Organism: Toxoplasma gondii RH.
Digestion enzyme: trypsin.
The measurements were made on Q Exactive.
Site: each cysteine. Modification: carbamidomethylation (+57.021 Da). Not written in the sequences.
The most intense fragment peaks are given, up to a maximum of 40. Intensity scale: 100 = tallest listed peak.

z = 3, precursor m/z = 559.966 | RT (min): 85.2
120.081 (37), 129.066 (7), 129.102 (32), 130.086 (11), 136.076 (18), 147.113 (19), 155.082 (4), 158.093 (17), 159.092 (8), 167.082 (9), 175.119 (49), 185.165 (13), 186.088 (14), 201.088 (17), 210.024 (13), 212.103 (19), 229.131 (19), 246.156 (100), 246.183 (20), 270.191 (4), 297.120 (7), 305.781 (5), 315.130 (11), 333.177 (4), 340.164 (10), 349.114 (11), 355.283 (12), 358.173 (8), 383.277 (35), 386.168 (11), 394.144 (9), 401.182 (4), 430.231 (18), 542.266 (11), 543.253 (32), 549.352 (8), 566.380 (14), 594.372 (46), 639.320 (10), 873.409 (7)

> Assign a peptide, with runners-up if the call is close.
RLIPNPNSFFMDVK, 0.99

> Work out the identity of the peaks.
[(147.113, "y1 +K"), (246.183, "y2 +V"), (639.320, "y5 +FMD"), (873.409, "y7 +SF"), (270.191, "b2 +RL"), (383.277, "b3 +I"), (594.372, "b5 +PN"), (129.102, "y1-H2O"), (130.086, "y1-NH3"), (355.283, "a3"), (566.380, "a5"), (394.144, "internal FMD"), (120.081, "immonium F")]